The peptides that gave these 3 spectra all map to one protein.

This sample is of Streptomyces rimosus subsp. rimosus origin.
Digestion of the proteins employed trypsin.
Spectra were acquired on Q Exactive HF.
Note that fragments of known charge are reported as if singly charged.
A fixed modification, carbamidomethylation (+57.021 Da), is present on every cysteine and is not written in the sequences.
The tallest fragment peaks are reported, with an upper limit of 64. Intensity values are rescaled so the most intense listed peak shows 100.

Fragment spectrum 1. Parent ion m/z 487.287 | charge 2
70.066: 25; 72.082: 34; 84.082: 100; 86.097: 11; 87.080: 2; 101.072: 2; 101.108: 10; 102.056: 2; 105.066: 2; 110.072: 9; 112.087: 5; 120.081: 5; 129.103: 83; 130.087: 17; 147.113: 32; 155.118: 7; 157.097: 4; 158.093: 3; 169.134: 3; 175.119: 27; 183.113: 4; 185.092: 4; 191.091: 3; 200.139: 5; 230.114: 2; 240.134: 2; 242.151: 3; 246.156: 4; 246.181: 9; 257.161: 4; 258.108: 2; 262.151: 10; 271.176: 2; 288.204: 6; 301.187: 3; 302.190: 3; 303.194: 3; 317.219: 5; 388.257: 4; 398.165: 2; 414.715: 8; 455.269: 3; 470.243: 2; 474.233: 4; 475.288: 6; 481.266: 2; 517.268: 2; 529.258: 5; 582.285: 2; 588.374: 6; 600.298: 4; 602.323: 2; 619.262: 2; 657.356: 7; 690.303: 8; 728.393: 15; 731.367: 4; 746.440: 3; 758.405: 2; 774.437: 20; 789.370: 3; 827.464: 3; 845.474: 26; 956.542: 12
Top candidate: KAGELSAAVK
Posterior probability: 99%
Not ruled out: none
What each peak is: 84.082 Imm-K-NH3, 129.103 y_1-H2O, 72.082 Imm-V, 147.113 y_1, 845.474 y_9, 774.437 y_8, 130.087 y_1-NH3, 728.393 b_8, 86.097 Imm-L/I, 101.108 a_1, 246.181 y_2, 657.356 b_7, 475.288 y_5, 588.374 y_6, 200.139 b_2, 317.219 y_3, 257.161 b_3, 388.257 y_4, 183.113 b_2-NH3, 827.464 b_9, 242.151 int(AAV), 258.108 int(AGE), 240.134 b_3-NH3, 102.056 Imm-E, 230.114 int(SAA)

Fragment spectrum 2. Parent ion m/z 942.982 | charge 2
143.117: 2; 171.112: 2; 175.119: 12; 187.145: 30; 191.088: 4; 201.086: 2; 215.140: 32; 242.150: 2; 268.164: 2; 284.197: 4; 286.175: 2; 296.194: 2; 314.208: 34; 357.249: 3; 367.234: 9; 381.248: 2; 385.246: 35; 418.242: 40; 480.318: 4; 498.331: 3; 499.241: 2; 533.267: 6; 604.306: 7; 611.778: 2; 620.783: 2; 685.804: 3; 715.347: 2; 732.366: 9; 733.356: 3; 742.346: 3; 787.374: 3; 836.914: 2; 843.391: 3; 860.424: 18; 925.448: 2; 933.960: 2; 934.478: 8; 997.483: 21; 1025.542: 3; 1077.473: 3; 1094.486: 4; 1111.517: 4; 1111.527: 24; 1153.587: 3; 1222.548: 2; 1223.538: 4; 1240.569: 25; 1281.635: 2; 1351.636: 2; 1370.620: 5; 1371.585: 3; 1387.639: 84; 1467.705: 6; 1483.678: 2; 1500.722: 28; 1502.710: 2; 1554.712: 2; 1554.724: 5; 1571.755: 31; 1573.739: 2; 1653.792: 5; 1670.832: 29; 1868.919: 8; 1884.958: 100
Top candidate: TIVAIFENHQQADGSVR
Posterior probability: 99%
Not ruled out: none
What each peak is: 1884.958 prec, 1387.639 y_12, 418.242 y_4, 385.246 b_4, 314.208 b_3, 215.140 b_2, 1571.755 y_14, 187.145 a_2, 1670.832 y_15, 1500.722 y_13, 1240.569 y_11, 1111.527 y_10, 997.483 y_9, 860.424 y_8, 175.119 y_1, 367.234 b_4-H2O, 732.366 y_7, 934.478 prec-NH3^2, 604.306 y_6, 533.267 y_5, 1653.792 y_15-NH3, 1370.620 y_12-NH3, 1554.724 y_14-NH3, 480.318 b_5-H2O, 284.197 int(IVA), 1223.538 y_11-NH3, 498.331 b_5, 685.804 y_12-NH3^2, 1025.542 b_9, 742.346 y_13-NH3^2, 843.391 y_8-NH3, 357.249 a_4, 499.241 y_9^2, 1222.548 y_11-H2O, 620.783 y_11^2, 171.112 int(VA), 296.194 b_3-H2O, 143.117 int(VA-CO), 611.778 y_11-H2O^2

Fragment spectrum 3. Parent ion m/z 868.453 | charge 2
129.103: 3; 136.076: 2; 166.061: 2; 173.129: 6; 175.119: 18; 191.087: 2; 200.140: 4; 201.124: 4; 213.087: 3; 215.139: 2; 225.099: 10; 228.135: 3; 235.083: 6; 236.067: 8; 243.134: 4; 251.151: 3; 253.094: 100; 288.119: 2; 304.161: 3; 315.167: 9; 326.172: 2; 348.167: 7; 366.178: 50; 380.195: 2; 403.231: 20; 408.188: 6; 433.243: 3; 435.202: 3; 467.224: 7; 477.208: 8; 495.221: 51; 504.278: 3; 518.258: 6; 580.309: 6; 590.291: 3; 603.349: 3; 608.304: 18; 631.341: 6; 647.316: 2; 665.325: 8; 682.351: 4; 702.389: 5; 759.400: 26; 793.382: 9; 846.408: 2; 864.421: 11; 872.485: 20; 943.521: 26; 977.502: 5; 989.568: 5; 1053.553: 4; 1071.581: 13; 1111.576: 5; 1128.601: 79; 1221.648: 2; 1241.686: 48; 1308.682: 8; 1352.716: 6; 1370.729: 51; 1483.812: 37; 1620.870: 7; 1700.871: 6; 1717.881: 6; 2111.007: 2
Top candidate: DHLELGQALGAIDVER
Posterior probability: 99%
Not ruled out: none
What each peak is: 253.094 b_2, 1128.601 y_11, 495.221 b_4, 1370.729 y_13, 366.178 b_3, 1241.686 y_12, 1483.812 y_14, 759.400 y_7, 943.521 y_9, 403.231 y_3, 872.485 y_8, 175.119 y_1, 608.304 b_5, 1071.581 y_10, 864.421 b_8, 225.099 a_2, 793.382 b_7, 477.208 b_4-H2O, 665.325 b_6, 348.167 b_3-H2O, 1620.870 y_15, 467.224 a_4, 1352.716 y_13-H2O, 518.258 y_4, 235.083 b_2-H2O, 580.309 a_5, 631.341 y_5, 1111.576 y_11-NH3, 977.502 b_9, 243.134 int(LE), 304.161 y_2, 251.151 int(HL), 590.291 b_5-H2O, 647.316 b_6-H2O, 380.195 int(HLE), 215.139 int(LE-CO), 846.408 b_8-H2O

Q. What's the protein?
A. Serine--tRNA ligase (serS, A0ABY3Z2B6).

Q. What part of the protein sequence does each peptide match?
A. KAGELSAAVK (60-69), DHLELGQALGAIDVER (126-141), TIVAIFENHQQADGSVR (380-396).

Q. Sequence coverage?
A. Together they cover 43 out of 416 residues (10%).